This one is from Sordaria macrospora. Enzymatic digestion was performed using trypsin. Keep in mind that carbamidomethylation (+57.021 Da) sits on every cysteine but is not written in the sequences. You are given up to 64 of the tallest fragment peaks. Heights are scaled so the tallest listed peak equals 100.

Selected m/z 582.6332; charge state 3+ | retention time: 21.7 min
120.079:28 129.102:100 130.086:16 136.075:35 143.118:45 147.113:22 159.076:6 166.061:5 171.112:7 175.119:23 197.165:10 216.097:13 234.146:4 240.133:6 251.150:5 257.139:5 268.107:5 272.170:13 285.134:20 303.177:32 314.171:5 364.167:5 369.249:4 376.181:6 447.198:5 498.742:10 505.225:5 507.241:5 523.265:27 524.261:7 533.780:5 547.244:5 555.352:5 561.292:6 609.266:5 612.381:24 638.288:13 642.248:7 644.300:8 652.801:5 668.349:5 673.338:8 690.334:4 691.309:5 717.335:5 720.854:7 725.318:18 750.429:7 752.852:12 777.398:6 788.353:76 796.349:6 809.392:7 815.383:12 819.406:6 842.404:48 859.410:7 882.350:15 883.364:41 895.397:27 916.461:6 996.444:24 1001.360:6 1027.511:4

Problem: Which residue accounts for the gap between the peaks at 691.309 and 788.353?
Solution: It works out to 97.044, which fits proline (P) (residue mass 97.053).

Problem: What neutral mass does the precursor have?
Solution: Multiplying (m/z − 1.00728) by 3 gives a neutral mass of 1744.878 Da.

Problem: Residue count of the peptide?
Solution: Its length is 14 residues.

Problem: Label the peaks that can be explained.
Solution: 129.102 y(1)-H2O, 788.353 y(6), 147.113 y(1), 130.086 y(1)-NH3, 752.852 y(12)++, 644.300 y(10)-NH3++, 809.392 y(13)++, 720.854 y(12)-CH4SO++, 376.181 y(3), 916.461 y(7), 777.398 y(13)-CH4SO++, 691.309 y(5), 505.225 y(4), 555.352 b(5), 717.335 y(11)++

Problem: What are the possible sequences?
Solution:
* KLAEIM(+15.99)QKPWENDK (prob. 99%)